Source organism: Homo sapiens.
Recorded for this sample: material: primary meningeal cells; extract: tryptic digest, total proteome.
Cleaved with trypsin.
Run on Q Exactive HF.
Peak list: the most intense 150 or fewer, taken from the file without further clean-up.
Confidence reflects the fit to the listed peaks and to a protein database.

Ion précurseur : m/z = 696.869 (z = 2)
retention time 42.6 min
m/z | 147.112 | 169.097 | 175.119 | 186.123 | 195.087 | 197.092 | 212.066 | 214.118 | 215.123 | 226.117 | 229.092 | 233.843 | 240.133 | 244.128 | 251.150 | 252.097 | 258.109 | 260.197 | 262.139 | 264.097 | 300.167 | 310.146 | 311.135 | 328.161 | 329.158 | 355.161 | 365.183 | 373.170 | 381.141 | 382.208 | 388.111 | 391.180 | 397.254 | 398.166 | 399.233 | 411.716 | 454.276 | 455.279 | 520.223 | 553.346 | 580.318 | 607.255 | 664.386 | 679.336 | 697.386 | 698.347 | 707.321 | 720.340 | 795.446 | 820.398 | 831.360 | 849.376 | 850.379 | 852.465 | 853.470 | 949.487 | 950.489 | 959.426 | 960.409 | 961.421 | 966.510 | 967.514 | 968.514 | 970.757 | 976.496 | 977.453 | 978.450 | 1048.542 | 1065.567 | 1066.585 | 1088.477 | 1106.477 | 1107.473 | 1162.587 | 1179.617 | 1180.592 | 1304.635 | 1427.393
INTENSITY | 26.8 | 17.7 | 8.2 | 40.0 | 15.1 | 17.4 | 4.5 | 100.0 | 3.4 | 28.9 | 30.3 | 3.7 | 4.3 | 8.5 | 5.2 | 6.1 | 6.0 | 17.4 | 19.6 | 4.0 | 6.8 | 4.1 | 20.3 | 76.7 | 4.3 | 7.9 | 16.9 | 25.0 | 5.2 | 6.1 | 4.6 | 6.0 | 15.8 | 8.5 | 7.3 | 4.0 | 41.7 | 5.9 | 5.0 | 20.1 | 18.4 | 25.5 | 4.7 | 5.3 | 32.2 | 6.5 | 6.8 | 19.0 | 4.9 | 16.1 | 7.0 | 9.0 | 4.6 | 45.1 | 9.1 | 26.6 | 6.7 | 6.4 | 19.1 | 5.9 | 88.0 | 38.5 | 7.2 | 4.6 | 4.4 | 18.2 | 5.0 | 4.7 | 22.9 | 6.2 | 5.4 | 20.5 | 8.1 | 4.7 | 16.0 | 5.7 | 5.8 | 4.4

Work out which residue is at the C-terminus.
Lysine (K)

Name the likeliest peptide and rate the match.
VNNVNGNQVGHLK
Chance of being right: 0.99

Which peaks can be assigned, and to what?
y1 at 147.112 | y2 at 260.197 | y3 at 397.254 | y4 at 454.276 | y5 at 553.346 | y7 at 795.446 | y8 at 852.465 | y9 at 966.510 | y10 at 1065.567 | y11 at 1179.617 | b2 at 214.118 | b3 at 328.161 | y9-NH3 at 949.487 | y10-NH3 at 1048.542 | y11-NH3 at 1162.587 | b2-NH3 at 197.092 | b3-NH3 at 311.135 | a2 at 186.123 | a3 at 300.167 | int. GH at 195.087 | int. NN at 229.092 | int. HL at 251.150 | b2 isotope at 215.123 | y4 isotope at 455.279 | y8 isotope at 853.470 | y9-NH3 isotope at 950.489 | y9 isotope at 967.514 | y9 2nd isotope at 968.514

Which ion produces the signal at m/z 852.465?
You are looking at y8 at m/z 852.465, which corresponds to the last 8 residues (GNQVGHLK), charge 1+.